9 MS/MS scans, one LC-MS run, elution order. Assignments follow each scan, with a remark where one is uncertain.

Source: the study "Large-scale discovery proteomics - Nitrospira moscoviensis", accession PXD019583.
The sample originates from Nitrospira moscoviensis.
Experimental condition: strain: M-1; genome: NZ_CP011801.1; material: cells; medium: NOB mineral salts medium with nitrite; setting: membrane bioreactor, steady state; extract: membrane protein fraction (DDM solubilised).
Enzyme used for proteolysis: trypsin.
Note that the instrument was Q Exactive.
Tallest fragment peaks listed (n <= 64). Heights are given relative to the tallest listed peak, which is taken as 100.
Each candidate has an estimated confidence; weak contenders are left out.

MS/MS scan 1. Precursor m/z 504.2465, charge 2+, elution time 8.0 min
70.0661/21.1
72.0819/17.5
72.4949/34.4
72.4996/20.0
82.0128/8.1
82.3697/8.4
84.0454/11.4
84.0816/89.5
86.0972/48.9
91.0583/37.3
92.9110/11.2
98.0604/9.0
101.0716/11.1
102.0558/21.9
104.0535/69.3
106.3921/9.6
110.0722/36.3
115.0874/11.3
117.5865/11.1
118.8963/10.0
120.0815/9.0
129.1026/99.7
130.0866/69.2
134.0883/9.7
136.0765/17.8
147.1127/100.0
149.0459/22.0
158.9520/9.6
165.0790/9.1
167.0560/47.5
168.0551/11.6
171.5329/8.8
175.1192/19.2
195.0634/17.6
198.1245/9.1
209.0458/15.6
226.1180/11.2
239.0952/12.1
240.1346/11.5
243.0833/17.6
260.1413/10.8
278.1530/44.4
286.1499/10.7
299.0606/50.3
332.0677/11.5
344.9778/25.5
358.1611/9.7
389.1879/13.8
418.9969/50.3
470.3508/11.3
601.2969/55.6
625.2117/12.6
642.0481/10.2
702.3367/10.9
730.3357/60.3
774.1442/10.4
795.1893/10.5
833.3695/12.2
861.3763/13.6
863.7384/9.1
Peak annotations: y1 147.1127 | y2 278.1530 | b2 286.1499 | b5 601.2969 | b6 730.3357 | b7 861.3763 | y1-H2O 129.1026 | y1-NH3 130.0866 | y2-H2O 260.1413 | y3-H2O 389.1879 | a1 102.0558 | a6 702.3367 | internal IDE 358.1611 | imm(E-H2O) 84.0454 | imm(K-NH3) 84.0816 | imm(L/I) 86.0972 | imm(M) 104.0535
First choice: ERSIDEMK
Est. probability: 50%
Neutral mass: 1006.478 Da

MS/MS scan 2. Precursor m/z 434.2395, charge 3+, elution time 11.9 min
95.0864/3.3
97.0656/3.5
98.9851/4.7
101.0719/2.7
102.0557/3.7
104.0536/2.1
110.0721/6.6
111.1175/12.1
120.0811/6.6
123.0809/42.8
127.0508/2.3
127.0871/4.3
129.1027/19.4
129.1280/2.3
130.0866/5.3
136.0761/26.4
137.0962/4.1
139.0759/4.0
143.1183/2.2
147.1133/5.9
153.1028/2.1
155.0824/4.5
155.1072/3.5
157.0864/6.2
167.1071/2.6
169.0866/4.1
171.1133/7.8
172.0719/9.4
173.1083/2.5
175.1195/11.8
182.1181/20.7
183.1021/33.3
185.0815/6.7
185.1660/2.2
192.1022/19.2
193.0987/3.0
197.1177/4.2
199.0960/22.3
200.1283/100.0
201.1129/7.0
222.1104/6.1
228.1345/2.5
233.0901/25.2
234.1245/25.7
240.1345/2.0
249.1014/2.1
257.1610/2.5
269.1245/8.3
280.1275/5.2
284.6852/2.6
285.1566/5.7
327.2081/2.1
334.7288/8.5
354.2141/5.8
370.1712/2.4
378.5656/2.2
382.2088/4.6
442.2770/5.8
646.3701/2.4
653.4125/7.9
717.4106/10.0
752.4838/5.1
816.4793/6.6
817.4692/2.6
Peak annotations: none
First choice: unknown
Neutral mass: 1299.697 Da

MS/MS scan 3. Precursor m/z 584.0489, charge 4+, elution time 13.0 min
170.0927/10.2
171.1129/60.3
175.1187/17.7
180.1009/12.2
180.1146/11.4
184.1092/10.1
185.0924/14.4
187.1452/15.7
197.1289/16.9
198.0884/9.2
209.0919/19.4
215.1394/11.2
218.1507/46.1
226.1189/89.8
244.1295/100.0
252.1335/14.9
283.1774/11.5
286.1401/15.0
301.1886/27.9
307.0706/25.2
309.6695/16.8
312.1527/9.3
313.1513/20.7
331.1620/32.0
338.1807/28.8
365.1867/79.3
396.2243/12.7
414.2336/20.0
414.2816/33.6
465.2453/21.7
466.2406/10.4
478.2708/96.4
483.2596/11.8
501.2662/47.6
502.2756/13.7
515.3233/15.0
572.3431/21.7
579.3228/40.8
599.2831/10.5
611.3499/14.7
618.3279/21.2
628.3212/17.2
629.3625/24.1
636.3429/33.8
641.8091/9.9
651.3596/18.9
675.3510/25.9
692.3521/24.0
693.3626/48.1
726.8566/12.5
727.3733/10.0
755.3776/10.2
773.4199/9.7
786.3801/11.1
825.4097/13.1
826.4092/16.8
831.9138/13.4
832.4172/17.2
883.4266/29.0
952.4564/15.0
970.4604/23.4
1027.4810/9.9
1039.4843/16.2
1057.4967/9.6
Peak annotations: none
First choice: no reliable match
Neutral mass: 2332.166 Da

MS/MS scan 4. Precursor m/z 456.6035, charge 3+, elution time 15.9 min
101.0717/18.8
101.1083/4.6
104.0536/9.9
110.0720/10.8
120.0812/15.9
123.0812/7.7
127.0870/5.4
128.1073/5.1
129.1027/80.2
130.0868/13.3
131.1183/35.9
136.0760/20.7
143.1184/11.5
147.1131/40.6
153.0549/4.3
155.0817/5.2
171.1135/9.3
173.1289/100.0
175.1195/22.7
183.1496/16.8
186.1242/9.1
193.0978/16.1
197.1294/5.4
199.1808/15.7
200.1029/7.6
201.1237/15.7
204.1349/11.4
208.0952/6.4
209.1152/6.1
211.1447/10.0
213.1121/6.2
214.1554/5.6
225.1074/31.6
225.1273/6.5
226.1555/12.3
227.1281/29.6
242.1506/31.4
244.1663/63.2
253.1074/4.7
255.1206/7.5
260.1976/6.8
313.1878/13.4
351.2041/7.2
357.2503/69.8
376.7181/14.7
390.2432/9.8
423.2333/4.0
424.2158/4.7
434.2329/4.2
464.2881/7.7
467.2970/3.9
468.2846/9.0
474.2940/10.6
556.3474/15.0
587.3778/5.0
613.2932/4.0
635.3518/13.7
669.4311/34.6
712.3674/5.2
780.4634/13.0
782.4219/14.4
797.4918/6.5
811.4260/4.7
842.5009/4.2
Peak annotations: y1 147.1131 | y2 244.1663 | y3 357.2503 | y6 669.4311 | b2 201.1237 | y1-H2O 129.1027 | y1-NH3 130.0868 | y2-H2O 226.1555 | a2 173.1289 | internal NVV 313.1878 | imm(K) 101.1083
First choice: SLDGPTKNVVIPK
Est. probability: 90%
PTMs: none
Taxon: Nitrospira moscoviensis
Neutral mass: 1366.789 Da
Residues the ladder does not order: S1-L2, D3-K7, N8-V10

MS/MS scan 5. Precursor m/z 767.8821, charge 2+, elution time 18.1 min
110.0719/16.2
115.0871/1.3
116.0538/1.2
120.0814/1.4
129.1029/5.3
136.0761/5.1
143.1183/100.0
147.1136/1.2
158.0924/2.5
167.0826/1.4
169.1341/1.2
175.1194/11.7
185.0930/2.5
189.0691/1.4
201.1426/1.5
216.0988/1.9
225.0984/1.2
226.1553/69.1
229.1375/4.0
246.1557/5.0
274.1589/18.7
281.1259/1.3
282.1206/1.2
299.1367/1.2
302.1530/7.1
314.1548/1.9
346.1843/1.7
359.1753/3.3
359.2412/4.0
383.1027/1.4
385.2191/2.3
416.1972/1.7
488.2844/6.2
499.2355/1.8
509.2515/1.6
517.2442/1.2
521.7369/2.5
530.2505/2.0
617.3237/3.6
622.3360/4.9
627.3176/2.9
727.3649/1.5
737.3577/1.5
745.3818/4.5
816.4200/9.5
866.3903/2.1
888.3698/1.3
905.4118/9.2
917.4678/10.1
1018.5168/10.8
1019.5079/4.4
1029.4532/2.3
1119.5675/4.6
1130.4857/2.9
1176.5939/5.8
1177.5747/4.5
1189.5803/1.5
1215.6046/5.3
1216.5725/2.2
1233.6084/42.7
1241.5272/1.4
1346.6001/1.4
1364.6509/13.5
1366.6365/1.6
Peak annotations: none
First choice: unassigned
Neutral mass: 1533.750 Da

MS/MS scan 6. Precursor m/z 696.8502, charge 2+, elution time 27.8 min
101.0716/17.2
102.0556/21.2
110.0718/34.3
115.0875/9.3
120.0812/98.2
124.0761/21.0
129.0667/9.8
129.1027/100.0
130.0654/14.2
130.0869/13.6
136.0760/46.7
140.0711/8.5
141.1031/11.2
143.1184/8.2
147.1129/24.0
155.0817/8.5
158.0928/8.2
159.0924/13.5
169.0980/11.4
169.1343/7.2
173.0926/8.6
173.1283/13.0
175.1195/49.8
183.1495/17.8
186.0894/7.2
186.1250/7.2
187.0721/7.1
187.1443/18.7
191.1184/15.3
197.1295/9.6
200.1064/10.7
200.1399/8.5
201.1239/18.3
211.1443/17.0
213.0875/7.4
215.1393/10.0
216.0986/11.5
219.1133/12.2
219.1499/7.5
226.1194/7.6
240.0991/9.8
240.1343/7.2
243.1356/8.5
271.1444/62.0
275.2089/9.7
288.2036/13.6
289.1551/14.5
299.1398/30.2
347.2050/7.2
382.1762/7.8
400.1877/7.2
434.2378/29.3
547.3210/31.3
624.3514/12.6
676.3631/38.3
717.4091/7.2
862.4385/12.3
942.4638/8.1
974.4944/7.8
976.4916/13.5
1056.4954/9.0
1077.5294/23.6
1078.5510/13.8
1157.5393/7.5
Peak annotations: none
First choice: unassigned
Neutral mass: 1391.686 Da

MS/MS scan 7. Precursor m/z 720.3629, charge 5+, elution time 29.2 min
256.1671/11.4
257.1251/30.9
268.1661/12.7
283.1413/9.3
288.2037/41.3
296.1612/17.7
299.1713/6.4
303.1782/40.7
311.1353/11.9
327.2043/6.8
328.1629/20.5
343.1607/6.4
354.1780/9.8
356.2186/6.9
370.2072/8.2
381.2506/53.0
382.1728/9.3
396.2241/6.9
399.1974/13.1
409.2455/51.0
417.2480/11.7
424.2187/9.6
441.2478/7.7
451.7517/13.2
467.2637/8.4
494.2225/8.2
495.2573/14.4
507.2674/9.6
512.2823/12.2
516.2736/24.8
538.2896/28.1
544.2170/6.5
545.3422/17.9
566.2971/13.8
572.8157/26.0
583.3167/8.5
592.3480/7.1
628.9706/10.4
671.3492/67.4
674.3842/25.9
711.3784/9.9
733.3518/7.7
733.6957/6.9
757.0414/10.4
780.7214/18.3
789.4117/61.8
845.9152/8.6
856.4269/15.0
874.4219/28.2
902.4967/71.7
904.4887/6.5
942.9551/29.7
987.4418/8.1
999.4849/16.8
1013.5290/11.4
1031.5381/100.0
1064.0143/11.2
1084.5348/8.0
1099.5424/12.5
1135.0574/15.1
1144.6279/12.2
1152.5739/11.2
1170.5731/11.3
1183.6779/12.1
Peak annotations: none
First choice: no confident match
Neutral mass: 3596.778 Da

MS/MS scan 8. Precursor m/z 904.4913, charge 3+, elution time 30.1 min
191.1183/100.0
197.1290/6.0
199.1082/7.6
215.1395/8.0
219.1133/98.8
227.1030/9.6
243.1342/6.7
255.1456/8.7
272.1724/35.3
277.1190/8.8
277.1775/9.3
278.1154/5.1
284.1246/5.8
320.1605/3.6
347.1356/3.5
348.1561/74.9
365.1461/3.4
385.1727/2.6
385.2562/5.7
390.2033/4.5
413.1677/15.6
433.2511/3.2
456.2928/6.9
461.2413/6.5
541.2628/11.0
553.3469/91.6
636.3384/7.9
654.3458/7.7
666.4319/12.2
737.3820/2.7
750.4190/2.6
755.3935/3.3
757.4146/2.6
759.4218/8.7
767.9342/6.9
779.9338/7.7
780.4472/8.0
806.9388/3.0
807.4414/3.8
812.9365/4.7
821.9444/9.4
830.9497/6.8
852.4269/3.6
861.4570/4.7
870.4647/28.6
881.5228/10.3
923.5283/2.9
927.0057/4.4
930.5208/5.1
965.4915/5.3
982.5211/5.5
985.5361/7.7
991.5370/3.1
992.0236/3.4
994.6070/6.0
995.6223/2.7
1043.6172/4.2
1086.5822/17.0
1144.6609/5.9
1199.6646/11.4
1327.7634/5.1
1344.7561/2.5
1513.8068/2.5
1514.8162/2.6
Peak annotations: none
First choice: no peptide assigned
Neutral mass: 2710.452 Da

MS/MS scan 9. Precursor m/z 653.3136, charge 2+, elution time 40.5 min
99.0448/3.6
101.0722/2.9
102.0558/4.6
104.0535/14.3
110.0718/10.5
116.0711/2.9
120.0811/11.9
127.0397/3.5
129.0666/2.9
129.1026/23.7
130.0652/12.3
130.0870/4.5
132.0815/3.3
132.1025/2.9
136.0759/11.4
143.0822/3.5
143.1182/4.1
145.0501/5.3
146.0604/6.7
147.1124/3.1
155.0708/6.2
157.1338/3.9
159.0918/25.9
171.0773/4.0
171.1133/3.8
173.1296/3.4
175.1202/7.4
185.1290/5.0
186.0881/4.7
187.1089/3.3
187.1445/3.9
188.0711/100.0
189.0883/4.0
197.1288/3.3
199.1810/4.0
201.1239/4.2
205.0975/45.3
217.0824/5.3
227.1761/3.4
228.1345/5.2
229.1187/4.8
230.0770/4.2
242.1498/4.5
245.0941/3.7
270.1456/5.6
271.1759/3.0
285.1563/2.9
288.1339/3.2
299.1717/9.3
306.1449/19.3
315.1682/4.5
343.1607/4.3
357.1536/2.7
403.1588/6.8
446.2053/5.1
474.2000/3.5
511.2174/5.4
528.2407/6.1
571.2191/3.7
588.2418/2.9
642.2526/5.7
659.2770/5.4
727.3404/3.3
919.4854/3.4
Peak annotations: none
First choice: no peptide assigned
Neutral mass: 1304.613 Da